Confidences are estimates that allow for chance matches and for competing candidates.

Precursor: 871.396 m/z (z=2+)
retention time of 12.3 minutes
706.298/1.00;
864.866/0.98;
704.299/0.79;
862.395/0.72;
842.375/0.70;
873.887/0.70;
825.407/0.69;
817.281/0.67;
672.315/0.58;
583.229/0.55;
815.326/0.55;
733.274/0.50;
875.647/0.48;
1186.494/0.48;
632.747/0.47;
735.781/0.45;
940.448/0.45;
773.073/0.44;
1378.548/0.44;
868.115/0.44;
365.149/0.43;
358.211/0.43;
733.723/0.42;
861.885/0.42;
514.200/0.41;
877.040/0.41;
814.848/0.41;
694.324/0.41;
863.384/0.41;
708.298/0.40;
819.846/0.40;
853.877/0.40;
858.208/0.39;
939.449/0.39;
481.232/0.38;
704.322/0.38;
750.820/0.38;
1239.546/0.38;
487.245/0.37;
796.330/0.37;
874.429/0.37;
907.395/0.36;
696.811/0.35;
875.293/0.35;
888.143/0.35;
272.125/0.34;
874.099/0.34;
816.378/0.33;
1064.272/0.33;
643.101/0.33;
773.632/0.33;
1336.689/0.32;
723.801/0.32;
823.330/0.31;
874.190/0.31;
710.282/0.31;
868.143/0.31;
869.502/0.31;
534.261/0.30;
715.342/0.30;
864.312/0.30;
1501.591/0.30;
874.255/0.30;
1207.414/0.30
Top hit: IKDEADMNNYNSSIK
Certainty: 90%
Formula: C72H116N20O28S
Monoisotopic mass: 1740.7989 Da
Bonds covered: 4 of 14
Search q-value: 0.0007
Peak labels: {"825.41": "y7", "939.45": "y8", "750.82": "y13^2", "672.32": "b6", "1239.55": "y11-NH3", "1378.55": "b12-NH3", "862.40": "precursor-H2O^2", "940.45": "y8 M+1"}

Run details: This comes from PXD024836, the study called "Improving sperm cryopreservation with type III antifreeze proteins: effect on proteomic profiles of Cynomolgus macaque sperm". Experimental condition: organism: Macaca fascicularis; material: sperm. Enzyme used for proteolysis: trypsin. Acquisition was done on timsTOF Pro.